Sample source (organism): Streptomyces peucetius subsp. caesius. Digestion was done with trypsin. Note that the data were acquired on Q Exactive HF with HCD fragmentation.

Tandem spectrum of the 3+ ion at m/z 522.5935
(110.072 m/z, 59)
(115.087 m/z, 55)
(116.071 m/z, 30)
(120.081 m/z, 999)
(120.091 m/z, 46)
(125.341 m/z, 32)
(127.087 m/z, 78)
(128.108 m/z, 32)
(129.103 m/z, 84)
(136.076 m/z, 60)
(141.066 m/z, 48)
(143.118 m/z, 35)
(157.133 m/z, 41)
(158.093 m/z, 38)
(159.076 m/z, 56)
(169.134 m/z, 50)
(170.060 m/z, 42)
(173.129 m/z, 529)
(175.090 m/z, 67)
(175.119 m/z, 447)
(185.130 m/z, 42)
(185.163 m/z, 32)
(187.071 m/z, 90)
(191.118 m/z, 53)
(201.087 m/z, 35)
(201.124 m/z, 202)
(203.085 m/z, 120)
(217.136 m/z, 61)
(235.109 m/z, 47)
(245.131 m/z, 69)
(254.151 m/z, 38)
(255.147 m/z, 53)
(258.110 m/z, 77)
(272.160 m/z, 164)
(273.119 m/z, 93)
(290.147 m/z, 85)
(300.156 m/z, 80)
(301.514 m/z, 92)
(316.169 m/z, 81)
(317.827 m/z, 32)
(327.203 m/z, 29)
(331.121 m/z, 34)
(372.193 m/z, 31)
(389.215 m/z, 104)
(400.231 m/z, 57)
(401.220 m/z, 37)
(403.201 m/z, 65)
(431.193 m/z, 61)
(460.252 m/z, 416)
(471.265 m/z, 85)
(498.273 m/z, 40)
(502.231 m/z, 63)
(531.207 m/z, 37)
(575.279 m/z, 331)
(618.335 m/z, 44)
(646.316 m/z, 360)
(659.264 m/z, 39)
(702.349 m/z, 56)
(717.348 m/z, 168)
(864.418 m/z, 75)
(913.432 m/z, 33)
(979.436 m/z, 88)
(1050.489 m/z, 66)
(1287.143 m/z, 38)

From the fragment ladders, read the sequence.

The 3+ precursor at m/z 522.5935 corresponds to a neutral mass of 1564.759 Da.

y series, read from the C-terminus, starting from water plus a proton (19.018):
y1 175.119: +156.101 = R
y2 290.147: +115.028 = D
y3 389.215: +99.068 = V
y4 460.252: +71.037 = A
y5 575.279: +115.027 = D
y6 646.316: +71.037 = A
y7 717.348: +71.032 = A
y8 864.418: +147.070 = F
y ion 1050.489: +186.071 = a mass that would fit W, or A + D, or E + G
Mass difference, last y ion to MH+: 515.28 = a stretch that the mass alone does not identify

The b-ion series, read from the N-terminus, with a start of 1.007 (one proton):
b2 201.124: +200.117 = a mass that would fit L/I + S, or T + V
b3 272.160: +71.036 = A
b4 403.201: +131.041 = M
b ion 702.349: +299.148 = a mass that would fit L/I + W

Given the precursor mass, the b ion at 403.201 and the y ion at 1050.489 break bonds that are 113.08 apart: L/I

Result: [200.117]AML[186.071]FAADAVDR, incomplete where a mass is shown. L is written for L/I.

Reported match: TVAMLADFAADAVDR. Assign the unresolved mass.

- TV: calculated 200.116, observed 200.117
- AD: calculated 186.064, observed 186.071
Total: 1564.756 Da calculated, 1564.759 Da from the precursor.

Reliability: very strong
Fragment matches: {"imm F": 120.081, "LA-CO internal": 157.133, "y1-NH3": 158.093, "AD-CO internal": 159.076, "a2": 173.129, "AM-CO internal": 175.090, "y1": 175.119, "LA internal": 185.130, "AD internal": 187.071, "b2": 201.124, "AM internal": 203.085, "ML-CO internal": 217.136, "ML internal": 245.131, "b3-H2O": 254.151, "AAD internal": 258.110, "b3": 272.160, "y2-NH3": 273.119, "y2": 290.147, "LAD internal": 300.156, "AML internal": 316.169, "y3-NH3": 372.193, "y3": 389.215, "b4": 403.201, "MLAD internal": 431.193, "y4": 460.252, "b5-H2O": 498.273, "y5": 575.279, "y6": 646.316, "b7": 702.349, "y7": 717.348, "y8": 864.418, "y10": 1050.489}